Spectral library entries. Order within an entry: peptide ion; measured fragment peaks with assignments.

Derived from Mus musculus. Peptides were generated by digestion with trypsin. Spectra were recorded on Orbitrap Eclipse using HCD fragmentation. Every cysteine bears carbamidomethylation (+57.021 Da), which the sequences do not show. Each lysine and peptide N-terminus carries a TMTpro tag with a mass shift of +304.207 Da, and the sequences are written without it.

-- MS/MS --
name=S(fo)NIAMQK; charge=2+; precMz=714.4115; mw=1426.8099
No.,m/z,intensité,attribution
1,110.071,30,
2,136.076,11,
3,175.119,25,
4,181.597,76,
5,226.118,10,
6,230.170,47,
7,232.177,10,
8,233.180,24,
9,242.150,9,
10,272.172,30,
11,305.214,45,intact tag
12,362.182,47,
13,388.288,17,
14,392.246,9,a1
15,420.241,11,b1
16,447.271,9,
17,451.320,79,y1
18,463.212,100,
19,475.266,11,
20,488.279,11,
21,534.284,41,b2
22,552.368,9,
23,562.351,10,y2-NH3
24,576.330,11,
25,579.378,23,y2
26,619.373,39,a3
27,647.368,42,b3
28,691.410,12,
29,710.418,28,y3
30,718.405,67,b4
31,781.455,34,y4
32,849.445,31,b5
33,866.472,14,
34,950.457,15,
35,977.502,26,b6
36,1266.679,29,
37,1267.680,35,
38,1269.687,14,
39,1270.691,32,
40,1272.700,37,
Estimated confidence: 90%

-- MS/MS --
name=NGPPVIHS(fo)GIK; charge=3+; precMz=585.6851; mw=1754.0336
No.,m/z,intensité,attribution
1,110.071,47,Imm-H
2,148.787,7,
3,148.794,7,
4,175.119,5,
5,230.170,10,
6,251.150,6,internal-IH
7,253.093,7,internal-HS(fo)
8,262.151,18,
9,287.169,32,
10,305.214,12,intact tag
11,335.696,12,
12,419.257,17,b1
13,437.259,26,y5(2+)
14,451.320,46,y1
15,476.279,100,b2
16,510.301,7,b7(2+)
17,553.330,5,
18,553.832,6,
19,564.404,7,y2
20,573.329,17,b3
21,621.425,24,y3
22,640.389,5,y9(2+)
23,690.447,5,
24,718.442,18,y4-H2O
25,736.452,38,y4
26,741.458,26,a5
27,769.453,73,b5
28,799.962,6,
29,827.506,7,
30,854.542,5,a6
31,873.511,30,y5
32,882.536,37,b6
33,908.524,5,
34,986.595,8,y6
35,1009.533,5,
36,1009.639,6,
37,1012.649,5,
38,1013.544,5,
39,1014.548,6,
40,1014.656,6,
Estimated confidence: 90%